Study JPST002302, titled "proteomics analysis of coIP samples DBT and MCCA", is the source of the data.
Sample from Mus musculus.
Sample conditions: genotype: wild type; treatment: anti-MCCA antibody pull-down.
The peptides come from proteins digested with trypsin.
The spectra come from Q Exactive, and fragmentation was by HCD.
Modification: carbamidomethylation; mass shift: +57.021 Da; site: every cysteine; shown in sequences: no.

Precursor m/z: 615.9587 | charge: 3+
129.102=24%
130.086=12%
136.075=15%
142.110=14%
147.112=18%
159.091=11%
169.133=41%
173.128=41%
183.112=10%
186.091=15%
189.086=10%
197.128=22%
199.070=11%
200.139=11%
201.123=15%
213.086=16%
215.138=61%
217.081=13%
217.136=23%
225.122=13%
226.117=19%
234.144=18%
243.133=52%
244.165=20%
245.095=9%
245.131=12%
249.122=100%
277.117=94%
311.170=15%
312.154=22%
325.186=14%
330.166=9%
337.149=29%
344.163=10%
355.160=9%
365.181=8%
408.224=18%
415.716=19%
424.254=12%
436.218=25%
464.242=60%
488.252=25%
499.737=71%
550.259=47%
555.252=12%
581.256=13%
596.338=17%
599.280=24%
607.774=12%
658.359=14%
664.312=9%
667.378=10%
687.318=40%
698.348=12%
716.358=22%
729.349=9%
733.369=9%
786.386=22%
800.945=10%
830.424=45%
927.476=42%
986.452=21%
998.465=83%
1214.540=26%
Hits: {"FEIELSEPDVHGQW(diox)K": "fairly confident"}
Theoretical neutral mass: 1844.8581 Da | Error: -2.1 ppm | Cleavages seen: 9 of 14 | Protein match: Titin (Ttn, A2ASS6) | Species: Mus musculus | Neutral mass: 1844.854 Da | Residues the ladder does not order: F1-E2, I3-E4, S6-E7, P8-D9, G12-Q13
Marked peaks:
129.102=24% [y1-H2O]
130.086=12% [y1-NH3]
136.075=15% [?]
142.110=14% [?]
147.112=18% [y1]
159.091=11% [immonium W]
169.133=41% [?]
173.128=41% [?]
183.112=10% [?]
186.091=15% [?]
189.086=10% [?]
197.128=22% [?]
199.070=11% [?]
200.139=11% [?]
201.123=15% [?]
213.086=16% [?]
215.138=61% [?]
217.081=13% [?]
217.136=23% [?]
225.122=13% [?]
226.117=19% [?]
234.144=18% [?]
243.133=52% [?]
244.165=20% [?]
245.095=9% [?]
245.131=12% [?]
249.122=100% [a2]
277.117=94% [b2]
311.170=15% [?]
312.154=22% [internal PDV]
325.186=14% [?]
330.166=9% [internal ELS]
337.149=29% [?]
344.163=10% [y5++]
355.160=9% [?]
365.181=8% [y2]
408.224=18% [?]
415.716=19% [?]
424.254=12% [?]
436.218=25% [?]
464.242=60% [?]
488.252=25% [?]
499.737=71% [y8++]
550.259=47% [y4]
555.252=12% [y9-H2O++]
581.256=13% [?]
596.338=17% [?]
599.280=24% [?]
607.774=12% [y10++]
658.359=14% [?]
664.312=9% [y11++]
667.378=10% [?]
687.318=40% [y5]
698.348=12% [?]
716.358=22% [?]
729.349=9% [?]
733.369=9% [?]
786.386=22% [y6]
800.945=10% [?]
830.424=45% [?]
927.476=42% [?]
986.452=21% [?]
998.465=83% [y8]
1214.540=26% [y10]